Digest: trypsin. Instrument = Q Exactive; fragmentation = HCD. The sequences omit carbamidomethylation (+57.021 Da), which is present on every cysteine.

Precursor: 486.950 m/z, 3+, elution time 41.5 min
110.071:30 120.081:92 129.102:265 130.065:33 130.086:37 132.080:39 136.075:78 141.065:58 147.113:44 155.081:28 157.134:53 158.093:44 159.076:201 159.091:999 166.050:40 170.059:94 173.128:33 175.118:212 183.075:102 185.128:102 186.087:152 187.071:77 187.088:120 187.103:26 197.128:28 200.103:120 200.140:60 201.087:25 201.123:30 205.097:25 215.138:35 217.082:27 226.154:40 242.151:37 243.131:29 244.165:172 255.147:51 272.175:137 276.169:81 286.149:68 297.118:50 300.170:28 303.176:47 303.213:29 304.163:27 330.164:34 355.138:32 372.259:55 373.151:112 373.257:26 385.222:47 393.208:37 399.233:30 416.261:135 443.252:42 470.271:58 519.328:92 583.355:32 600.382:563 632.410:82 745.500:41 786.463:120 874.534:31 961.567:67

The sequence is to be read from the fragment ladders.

Converting the precursor at m/z 486.950 (3+) to neutral mass gives 1457.828 Da.

The y ladder begins at 19.018 (water plus a proton) and is read from the C-terminus:
y1 147.113: +128.095 = K
y2 244.165: +97.052 = P
y3 372.259: +128.094 = K
y4 519.328: +147.069 = F
y5 632.410: +113.082 = L/I
y6 745.500: +113.090 = L/I
y7 874.534: +129.034 = E
y8 961.567: +87.033 = S
Final y -> MH+: 497.27 = a stretch that the mass alone does not identify

The steps fix [497.27 Da]SELLFKPK, where a mass stands for residues that they leave open. L = Leu or Ile.

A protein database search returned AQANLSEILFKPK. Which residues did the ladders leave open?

AQANL weighs 497.260, for the gap of 497.27.
The whole peptide comes to 1457.824 Da, against 1457.828 measured.

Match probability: 99%
Marked peaks:
147.113 → y(1)
244.165 → y(2)
372.259 → y(3)
519.328 → y(4)
632.410 → y(5)
745.500 → y(6)
874.534 → y(7)
961.567 → y(8)
200.103 → b(2)
129.102 → y(1)-H2O
130.086 → y(1)-NH3
226.154 → y(2)-H2O
183.075 → b(2)-NH3
120.081 → immonium F